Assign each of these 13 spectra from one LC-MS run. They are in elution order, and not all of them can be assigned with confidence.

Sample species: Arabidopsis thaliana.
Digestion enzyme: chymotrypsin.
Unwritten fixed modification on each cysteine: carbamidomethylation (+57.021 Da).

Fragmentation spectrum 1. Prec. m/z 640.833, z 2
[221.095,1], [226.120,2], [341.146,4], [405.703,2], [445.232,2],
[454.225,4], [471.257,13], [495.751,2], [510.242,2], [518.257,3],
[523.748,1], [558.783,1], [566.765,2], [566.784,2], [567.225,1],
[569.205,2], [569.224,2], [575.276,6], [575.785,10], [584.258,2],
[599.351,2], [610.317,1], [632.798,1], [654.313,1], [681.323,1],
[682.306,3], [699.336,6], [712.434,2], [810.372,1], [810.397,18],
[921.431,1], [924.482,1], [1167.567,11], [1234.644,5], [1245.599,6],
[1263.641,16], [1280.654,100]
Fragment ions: 405.703 [b6 2+], 445.232 [b7-H2O 2+], 454.225 [b7 2+], 471.257 [y4], 518.257 [b8 2+], 566.765 [b9-NH3 2+], 569.224 [b4], 575.276 [b9 2+], 599.351 [y5], 654.313 [a5], 682.306 [b5], 712.434 [y6], 810.397 [b6], 1280.654 [parent]
Interpretation: CHRDIKPQNL
Estimated probability: 50%
Competing matches: CHRDLKPQNL 50%

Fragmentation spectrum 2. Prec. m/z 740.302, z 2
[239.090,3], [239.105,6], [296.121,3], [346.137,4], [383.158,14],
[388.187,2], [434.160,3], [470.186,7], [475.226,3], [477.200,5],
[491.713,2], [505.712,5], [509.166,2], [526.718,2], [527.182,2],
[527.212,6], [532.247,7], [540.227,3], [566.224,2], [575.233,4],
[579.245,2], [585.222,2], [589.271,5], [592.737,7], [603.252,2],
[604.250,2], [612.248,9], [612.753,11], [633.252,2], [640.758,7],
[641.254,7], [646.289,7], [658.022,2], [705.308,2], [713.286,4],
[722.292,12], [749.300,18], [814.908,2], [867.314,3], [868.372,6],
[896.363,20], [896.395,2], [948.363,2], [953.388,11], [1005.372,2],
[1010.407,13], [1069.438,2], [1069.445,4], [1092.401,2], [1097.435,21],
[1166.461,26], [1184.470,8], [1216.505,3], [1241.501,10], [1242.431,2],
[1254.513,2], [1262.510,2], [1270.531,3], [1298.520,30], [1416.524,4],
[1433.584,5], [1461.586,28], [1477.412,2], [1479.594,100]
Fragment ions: 296.121 [y2], 346.137 [int. GSSN], 383.158 [y3], 470.186 [y4], 527.212 [y5], 953.388 [b9], 1010.407 [b10], 1069.445 [a11], 1097.435 [b11], 1166.461 [b12-H2O], 1184.470 [b12], 1298.520 [b13], 1479.594 [parent]
Interpretation: SGNM[Oxidation]FTGNQGSSNY
Estimated probability: 80%

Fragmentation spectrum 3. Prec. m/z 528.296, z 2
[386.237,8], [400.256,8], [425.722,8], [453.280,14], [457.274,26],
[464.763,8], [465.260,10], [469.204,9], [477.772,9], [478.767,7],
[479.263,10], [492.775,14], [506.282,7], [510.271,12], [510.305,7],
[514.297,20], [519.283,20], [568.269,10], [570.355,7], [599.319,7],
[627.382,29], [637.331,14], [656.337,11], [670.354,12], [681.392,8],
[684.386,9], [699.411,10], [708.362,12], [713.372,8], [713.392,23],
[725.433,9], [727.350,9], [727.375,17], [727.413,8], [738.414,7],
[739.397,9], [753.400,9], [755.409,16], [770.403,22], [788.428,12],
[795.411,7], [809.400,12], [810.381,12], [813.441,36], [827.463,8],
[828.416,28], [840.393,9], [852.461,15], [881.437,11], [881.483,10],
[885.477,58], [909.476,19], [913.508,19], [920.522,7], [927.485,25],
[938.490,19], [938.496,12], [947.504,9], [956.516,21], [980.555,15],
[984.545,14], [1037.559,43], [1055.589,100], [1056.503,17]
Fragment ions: no ion series assigned
Interpretation: unassigned

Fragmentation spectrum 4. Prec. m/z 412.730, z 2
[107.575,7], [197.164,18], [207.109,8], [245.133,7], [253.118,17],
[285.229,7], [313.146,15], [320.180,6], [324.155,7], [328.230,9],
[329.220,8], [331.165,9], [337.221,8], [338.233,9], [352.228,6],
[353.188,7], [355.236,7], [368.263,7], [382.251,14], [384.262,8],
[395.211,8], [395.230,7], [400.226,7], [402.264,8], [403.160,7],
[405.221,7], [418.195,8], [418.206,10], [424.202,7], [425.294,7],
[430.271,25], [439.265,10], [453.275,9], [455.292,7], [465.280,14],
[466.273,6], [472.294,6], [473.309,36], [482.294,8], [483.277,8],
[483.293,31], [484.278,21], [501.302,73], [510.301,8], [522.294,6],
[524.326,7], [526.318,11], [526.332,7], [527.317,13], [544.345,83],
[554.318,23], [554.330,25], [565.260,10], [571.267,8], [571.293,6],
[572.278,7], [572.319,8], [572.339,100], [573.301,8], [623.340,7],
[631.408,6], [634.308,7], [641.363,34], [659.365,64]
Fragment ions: 253.118 [y2], 324.155 [y3], 329.220 [b3], 473.309 [a5], 483.293 [b5-H2O], 484.278 [b5-NH3], 501.302 [b5], 544.345 [a6], 554.330 [b6-H2O], 565.260 [y6-H2O], 572.339 [b6], 641.363 [b7-H2O]
Interpretation: KLSTAASF
Estimated probability: 90%
Intensity explained: 46%; Residues whose order the peaks leave open: K1-S3, T4-A5, S7-F8

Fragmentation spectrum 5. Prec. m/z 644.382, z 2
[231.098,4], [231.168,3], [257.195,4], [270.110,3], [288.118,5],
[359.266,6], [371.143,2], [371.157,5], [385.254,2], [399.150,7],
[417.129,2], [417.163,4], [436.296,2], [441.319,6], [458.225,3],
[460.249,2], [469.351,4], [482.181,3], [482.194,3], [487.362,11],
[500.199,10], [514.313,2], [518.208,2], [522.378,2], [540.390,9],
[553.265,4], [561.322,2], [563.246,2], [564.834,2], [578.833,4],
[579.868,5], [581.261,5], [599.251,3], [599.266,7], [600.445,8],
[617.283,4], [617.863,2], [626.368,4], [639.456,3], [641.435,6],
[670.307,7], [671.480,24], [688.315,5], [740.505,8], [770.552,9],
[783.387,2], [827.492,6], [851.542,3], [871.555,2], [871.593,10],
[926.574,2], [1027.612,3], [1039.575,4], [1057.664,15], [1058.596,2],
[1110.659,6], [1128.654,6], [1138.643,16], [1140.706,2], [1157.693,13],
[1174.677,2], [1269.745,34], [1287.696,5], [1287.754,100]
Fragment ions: 231.098 [b2], 231.168 [y2], 270.110 [b3-H2O], 288.118 [b3], 359.266 [y3], 399.150 [b4-H2O], 417.163 [b4], 436.296 [y8 2+], 441.319 [int. AIKK], 469.351 [y4-H2O], 487.362 [y4], 500.199 [b5-H2O], 518.208 [b5], 578.833 [b11 2+], 579.868 [y11 2+], 599.266 [b6-H2O], 600.445 [y5], 617.283 [b6], 670.307 [b7-H2O], 671.480 [y6], 688.315 [b7], 770.552 [y7], 783.387 [b8-H2O], 871.593 [y8], 1039.575 [b10-H2O], 1057.664 [y10], 1138.643 [b11-H2O], 1140.706 [y11-H2O], 1287.754 [parent]
Interpretation: ETGETVAIKKVL
Estimated probability: 99%
Intensity explained: 64%; Residues whose order the peaks leave open: none

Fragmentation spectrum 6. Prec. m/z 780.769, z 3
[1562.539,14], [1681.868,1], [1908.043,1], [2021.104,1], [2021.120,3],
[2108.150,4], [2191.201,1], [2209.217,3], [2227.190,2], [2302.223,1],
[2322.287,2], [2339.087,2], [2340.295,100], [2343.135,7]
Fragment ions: 1908.043 [b17], 2021.120 [b18], 2108.150 [b19], 2191.201 [b20-H2O], 2209.217 [b20], 2340.295 [parent]
Interpretation: VRTASLDQSTQDLHKKVISTL
Estimated probability: 60%

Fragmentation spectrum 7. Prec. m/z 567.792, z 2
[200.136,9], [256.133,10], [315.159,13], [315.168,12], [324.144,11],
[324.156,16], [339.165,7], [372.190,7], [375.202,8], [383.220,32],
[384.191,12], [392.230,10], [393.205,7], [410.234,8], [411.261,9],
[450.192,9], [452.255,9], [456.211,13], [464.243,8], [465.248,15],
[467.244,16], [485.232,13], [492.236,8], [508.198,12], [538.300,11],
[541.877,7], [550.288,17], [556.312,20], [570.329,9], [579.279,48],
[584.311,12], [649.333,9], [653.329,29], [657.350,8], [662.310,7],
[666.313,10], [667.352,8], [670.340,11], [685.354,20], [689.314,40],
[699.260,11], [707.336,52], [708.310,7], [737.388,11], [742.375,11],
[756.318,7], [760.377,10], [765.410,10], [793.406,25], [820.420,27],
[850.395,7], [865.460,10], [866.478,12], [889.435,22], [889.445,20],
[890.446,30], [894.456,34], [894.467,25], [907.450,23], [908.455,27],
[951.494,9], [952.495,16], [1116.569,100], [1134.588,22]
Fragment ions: no ion series assigned
Interpretation: not identified

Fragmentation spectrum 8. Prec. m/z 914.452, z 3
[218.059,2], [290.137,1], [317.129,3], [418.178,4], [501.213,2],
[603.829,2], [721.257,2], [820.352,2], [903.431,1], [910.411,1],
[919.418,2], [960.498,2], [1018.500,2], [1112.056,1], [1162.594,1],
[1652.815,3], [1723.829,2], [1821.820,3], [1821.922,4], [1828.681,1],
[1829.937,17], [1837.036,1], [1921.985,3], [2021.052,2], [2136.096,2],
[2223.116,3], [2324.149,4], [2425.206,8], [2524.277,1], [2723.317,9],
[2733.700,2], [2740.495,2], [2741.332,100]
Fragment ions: no ion series assigned
Interpretation: no peptide assigned

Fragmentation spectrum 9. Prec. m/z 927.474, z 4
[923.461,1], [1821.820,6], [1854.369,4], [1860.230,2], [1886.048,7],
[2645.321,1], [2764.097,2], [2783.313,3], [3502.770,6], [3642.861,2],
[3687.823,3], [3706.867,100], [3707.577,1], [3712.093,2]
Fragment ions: 1821.820 [y16], 1886.048 [b16], 3502.770 [b31], 3706.867 [parent]
Interpretation: VIGRDM[Oxidation]VIYPKLIHPHPPPISSSEEDYTDKAW
Estimated probability: 60%

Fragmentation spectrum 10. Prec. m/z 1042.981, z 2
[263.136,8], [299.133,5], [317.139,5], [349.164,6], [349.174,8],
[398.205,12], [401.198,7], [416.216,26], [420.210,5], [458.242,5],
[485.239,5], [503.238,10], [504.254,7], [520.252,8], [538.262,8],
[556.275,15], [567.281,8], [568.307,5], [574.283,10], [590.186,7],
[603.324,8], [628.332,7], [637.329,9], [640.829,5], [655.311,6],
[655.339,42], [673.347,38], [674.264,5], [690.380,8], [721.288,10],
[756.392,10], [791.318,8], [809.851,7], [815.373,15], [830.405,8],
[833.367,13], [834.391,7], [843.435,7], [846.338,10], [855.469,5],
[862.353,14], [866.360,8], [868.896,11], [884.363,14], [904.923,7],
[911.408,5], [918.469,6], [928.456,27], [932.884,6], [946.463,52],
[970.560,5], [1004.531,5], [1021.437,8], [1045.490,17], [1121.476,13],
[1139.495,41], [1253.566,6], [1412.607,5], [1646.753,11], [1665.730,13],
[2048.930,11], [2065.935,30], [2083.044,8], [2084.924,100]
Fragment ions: no ion series assigned
Interpretation: unassigned

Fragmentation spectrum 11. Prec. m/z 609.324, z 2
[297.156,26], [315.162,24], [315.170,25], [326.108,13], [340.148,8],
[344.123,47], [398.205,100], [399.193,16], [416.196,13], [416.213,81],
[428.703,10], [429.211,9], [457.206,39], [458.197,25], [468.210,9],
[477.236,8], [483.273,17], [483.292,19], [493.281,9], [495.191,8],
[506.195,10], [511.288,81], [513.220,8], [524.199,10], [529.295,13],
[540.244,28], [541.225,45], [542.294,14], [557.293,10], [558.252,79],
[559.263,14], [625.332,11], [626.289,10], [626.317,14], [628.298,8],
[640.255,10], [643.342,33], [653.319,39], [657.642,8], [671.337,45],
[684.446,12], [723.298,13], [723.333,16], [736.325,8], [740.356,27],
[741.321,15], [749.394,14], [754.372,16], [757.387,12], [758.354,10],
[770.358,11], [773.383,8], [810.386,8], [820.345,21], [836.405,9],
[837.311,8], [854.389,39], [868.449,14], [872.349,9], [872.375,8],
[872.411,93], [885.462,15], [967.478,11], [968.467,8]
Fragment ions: 297.156 [b3-H2O], 315.162 [b3], 344.123 [int. NND], 398.205 [b4-H2O], 399.193 [b4-NH3], 416.213 [b4], 457.206 [int. INND], 511.288 [b5-H2O], 529.295 [b5], 557.293 [y5-H2O], 625.332 [b6-H2O], 626.317 [b6-NH3], 643.342 [b6], 671.337 [y6-H2O], 740.356 [b7-NH3], 757.387 [b7], 854.389 [b8-H2O], 872.411 [b8], 885.462 [y8-H2O], 967.478 [b9-H2O], 968.467 [b9-NH3]
Interpretation: NSLTINNDITL
Estimated probability: 95%
Intensity explained: 53%; Residues whose order the peaks leave open: N1-L3, I9-L11

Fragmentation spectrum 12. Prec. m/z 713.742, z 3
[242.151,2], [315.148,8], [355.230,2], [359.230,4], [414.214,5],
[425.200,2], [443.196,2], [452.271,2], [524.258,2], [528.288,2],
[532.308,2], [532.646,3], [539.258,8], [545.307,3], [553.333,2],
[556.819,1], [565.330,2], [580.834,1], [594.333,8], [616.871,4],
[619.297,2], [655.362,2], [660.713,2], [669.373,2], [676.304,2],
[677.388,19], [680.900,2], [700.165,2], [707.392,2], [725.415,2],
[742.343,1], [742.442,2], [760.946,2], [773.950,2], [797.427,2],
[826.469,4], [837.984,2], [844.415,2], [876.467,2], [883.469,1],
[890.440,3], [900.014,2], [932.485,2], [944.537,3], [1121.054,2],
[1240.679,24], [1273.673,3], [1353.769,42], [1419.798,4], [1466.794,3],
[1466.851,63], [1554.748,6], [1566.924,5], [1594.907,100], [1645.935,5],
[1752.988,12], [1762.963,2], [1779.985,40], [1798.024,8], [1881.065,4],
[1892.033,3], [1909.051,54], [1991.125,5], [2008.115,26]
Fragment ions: 242.151 [int. QI], 315.148 [int. QW], 359.230 [y3], 414.214 [int. WQV], 528.288 [y4-NH3], 545.307 [y4], 556.819 [b11 2+], 677.388 [b13 2+], 725.415 [b14-NH3 2+], 944.537 [b9], 1240.679 [b12], 1353.769 [b13], 1466.851 [b14], 1566.924 [a15], 1594.907 [b15], 1762.963 [b16-H2O], 1881.065 [a17], 1892.033 [b17-NH3], 1909.051 [b17], 2008.115 [b18]
Interpretation: YAKPAAVRSPAQILQWQVL
Estimated probability: 95%
Intensity explained: 69%; Residues whose order the peaks leave open: Y1-S9, P10-A11

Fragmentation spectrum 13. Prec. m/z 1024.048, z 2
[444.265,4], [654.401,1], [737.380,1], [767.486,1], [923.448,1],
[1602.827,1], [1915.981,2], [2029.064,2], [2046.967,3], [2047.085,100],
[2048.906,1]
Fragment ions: no ion series assigned
Interpretation: no confident match